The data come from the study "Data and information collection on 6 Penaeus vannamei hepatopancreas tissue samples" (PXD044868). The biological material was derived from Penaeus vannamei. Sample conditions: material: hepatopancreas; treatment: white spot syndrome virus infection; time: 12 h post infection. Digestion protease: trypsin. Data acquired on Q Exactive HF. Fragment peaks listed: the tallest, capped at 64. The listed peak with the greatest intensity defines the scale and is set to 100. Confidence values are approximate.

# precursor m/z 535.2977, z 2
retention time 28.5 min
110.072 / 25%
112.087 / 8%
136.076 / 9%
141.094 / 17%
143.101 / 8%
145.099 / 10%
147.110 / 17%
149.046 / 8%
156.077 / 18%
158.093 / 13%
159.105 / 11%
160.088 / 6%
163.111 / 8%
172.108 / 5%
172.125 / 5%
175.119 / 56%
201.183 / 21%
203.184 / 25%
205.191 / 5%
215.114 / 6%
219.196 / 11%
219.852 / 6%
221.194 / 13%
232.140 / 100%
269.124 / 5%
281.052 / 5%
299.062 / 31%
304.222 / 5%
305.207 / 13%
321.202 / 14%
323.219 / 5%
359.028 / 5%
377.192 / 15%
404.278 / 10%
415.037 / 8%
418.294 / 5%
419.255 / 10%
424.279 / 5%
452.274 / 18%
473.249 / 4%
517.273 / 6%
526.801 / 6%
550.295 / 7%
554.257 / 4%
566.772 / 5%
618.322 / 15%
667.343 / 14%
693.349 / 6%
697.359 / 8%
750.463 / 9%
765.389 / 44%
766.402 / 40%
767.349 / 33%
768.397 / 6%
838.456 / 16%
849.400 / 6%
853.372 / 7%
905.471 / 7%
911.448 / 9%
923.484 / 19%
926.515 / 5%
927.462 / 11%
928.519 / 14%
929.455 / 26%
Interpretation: [+304.2054]-FTVADGR, 90%; alternatively [+304.2054]-FGSELGR, 5%
More than one sequence is compatible with the scan.
Mods: an iTRAQ 8-plex tag on the N-terminus | Molecular formula: C40[13C]7H76N13[15N]O14 | Share of listed intensity explained: 25% | Bond coverage: 4 of 6 | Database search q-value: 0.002
Marked peaks (top candidate):
imm R-17	112.087
y1-17	158.093
y1	175.119
y2-17	215.114
y2	232.140
y5	517.273
y6	618.322
b5	838.456